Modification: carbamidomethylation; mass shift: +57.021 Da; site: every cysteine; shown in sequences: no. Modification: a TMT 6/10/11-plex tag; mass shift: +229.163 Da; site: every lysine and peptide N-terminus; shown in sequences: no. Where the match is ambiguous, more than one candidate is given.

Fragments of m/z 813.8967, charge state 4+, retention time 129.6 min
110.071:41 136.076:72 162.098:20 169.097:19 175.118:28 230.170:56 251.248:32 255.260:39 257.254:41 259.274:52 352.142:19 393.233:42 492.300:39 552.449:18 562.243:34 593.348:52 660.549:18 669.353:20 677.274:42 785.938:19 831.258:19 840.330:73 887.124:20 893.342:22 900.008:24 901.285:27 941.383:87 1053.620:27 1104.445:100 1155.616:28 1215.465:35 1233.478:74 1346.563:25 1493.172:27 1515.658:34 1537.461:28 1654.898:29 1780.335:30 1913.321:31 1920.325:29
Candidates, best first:
1) YVTHSAASRPYYLPAIEYTYDEEER | strong
Mods: only the fixed ones; Molecular formula: C145[13C]4H215N34[15N]O47; Monoisotopic mass: 3251.5614 Da; Explained intensity: 53%; Backbone bonds with an ion: 11 of 24; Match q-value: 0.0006; Protein: Hemicentin (MGAL_10B052986, A0A8B6GHQ6); Taxon: Mytilus galloprovincialis; Precursor neutral mass: 3251.558 Da; Residues the ladder does not order: H4-A15
Fragment matches:
110.071 41 imm. H
136.076 72 imm. Y
162.098 20 none
169.097 19 PA internal
175.118 28 y1
230.170 56 cleaved tag
251.248 32 none
255.260 39 none
257.254 41 none
259.274 52 none
352.142 19 none
393.233 42 b1
492.300 39 b2
552.449 18 none
562.243 34 y4
593.348 52 b3
660.549 18 none
669.353 20 none
677.274 42 y5
785.938 19 none
831.258 19 none
840.330 73 y6
887.124 20 none
893.342 22 none
900.008 24 none
901.285 27 none
941.383 87 y7
1053.620 27 none
1104.445 100 y8
1155.616 28 none
1215.465 35 none
1233.478 74 y9
1346.563 25 y10
1493.172 27 none
1515.658 34 none
1537.461 28 none
1654.898 29 none
1780.335 30 none
1913.321 31 none
1920.325 29 none

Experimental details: The biological material was derived from Mytilus galloprovincialis. The sample: run type: fraction series; material: gills; mixed conditions: control, solvent control (acetone) and TDCPP 10 µg/L at 7 and 28 days; extract: high pH reversed-phase peptide fraction; fraction: fraction 6. The protein sample was treated with trypsin for digestion. Instrument for these spectra: LTQ Orbitrap Elite.